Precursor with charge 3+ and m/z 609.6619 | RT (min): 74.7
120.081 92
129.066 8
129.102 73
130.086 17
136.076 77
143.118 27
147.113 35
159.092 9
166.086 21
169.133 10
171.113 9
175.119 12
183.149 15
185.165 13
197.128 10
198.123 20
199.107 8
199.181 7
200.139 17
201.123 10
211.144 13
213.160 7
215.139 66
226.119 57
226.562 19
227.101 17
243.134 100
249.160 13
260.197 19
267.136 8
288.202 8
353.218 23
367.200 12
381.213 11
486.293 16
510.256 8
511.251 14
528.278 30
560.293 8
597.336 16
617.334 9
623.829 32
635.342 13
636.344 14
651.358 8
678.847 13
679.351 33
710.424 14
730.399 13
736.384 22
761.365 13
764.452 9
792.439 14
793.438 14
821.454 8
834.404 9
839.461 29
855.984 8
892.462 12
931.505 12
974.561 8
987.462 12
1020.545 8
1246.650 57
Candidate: IEIPQPEKFQMPEIK [99%]
Molecular formula: C84H135N19O24S; Matched intensity: 46%; Bond coverage: 9 of 14; Protein match: Methyl-accepting chemotaxis protein (Ferpe_0173, H9U9Y1); Location: 357-371; Neutral mass: 1825.964 Da
Peaks accounted for:
- 147.11: y1
- 260.20: y2
- 486.29: y4
- 617.33: y5
- 892.46: y7
- 1020.55: y8
- 1246.65: y10
- 623.83: y10^2
- 736.38: y12^2
- 243.13: b2
- 129.10: y1-H2O
- 130.09: y1-NH3
- 678.85: y11-H2O^2
- 679.35: y11-NH3^2
- 215.14: a2
- 761.37: PEKFQM internal
- 120.08: Imm-F

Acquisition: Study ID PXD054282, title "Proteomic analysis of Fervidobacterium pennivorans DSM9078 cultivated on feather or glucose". Species sampled: Fervidobacterium pennivorans DSM 9078. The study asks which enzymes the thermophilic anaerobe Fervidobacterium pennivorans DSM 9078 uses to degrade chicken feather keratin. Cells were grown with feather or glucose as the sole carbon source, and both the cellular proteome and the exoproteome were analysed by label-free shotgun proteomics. The sample: strain: DSM 9078; genome: CP003260. The digesting enzyme was trypsin. The instrument used was Orbitrap Exploris 480.